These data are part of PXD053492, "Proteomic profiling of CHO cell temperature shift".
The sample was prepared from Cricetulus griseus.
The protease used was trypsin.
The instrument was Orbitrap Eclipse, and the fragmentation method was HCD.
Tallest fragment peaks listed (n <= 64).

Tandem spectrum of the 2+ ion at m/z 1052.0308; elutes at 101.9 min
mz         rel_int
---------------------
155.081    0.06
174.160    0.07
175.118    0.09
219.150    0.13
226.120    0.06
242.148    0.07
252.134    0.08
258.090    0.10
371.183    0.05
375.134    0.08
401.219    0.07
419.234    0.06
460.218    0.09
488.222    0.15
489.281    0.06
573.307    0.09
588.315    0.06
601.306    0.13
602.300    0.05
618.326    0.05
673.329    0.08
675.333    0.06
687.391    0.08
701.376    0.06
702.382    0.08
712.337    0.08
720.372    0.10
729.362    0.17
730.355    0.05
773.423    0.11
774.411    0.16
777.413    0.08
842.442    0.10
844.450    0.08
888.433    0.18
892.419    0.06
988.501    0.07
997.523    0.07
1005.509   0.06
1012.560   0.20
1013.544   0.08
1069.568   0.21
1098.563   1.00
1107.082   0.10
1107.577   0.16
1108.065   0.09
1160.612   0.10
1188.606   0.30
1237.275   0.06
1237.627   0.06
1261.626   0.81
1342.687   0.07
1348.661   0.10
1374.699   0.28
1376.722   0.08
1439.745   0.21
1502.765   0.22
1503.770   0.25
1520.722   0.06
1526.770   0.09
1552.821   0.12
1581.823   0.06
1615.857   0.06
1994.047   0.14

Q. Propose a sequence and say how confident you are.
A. IGMDALQIYPISQANANQR
Certainty: 99%

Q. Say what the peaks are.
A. 1098.563 (y10) | 1261.626 (y11) | 1374.699 (y12) | 1503.770 (y13+i) | 1502.765 (y13) | 888.433 (y8) | 729.362 (b7) | 488.222 (b5) | 601.306 (b6) | 842.442 (b8) | 573.307 (a6) | 175.118 (y1) | 460.218 (a5) | 375.134 (GMDA internal) | 673.329 (y6) | 712.337 (b7-NH3) | 242.148 (LQ internal) | 1615.857 (y14) | 1005.509 (b9) | 602.300 (y5)

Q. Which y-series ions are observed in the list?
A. y1, y5, y6, y8, y10, y11, y12, y13 and y14.

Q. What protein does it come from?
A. Pre-mRNA-splicing factor ATP-dependent RNA helicase PRP16 (Dhx38, G3HAH5), residues 835 to 853.

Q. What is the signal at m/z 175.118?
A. m/z 175.118 is due to y1, that is, the last residue (R), charge 1+.

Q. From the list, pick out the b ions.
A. b5, b6, b7, b8 and b9.